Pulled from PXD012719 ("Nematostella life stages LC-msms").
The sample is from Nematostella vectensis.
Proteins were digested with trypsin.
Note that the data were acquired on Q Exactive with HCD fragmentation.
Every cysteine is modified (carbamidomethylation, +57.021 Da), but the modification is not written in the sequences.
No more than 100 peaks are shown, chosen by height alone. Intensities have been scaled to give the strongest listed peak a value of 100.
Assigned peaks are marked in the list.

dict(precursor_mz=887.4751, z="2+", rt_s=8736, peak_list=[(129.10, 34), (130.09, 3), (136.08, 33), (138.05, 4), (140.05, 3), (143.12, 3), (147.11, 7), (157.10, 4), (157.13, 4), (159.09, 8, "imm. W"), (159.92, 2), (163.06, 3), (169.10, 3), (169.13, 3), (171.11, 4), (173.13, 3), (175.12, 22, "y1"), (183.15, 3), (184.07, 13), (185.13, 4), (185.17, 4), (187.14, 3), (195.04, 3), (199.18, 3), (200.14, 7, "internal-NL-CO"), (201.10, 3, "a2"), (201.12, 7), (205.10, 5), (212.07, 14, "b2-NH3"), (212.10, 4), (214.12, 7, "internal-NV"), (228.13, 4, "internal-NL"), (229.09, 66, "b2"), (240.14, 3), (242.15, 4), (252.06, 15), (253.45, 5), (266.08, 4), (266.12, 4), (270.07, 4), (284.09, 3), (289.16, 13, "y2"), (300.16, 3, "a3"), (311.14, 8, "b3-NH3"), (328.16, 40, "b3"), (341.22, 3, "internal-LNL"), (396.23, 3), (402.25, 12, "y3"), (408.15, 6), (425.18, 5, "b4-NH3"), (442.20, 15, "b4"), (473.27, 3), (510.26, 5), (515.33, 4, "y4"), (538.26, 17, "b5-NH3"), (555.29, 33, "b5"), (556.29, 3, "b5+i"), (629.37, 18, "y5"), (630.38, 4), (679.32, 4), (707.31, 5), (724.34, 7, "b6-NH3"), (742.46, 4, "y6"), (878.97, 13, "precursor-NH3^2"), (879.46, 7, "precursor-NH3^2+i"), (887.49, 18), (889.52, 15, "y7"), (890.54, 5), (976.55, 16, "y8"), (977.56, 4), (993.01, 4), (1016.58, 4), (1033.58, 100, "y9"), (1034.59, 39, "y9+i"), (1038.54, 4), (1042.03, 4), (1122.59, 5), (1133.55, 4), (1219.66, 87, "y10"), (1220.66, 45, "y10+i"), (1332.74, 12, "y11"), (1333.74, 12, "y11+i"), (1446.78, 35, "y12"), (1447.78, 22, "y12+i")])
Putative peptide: NNVNLWGSFLNLINR
Assignment confidence: 99%
Modified residues: none; Molecular formula: C80H124N24O22; Calculated mass: 1772.9322 Da; Mass error: +1.9 ppm; Matched intensity: 71%; Backbone bonds with an ion: 13 of 14; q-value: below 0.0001; Protein's organism: Nematostella vectensis; Measured neutral mass: 1772.936 Da; Order not fixed by the main ion series: none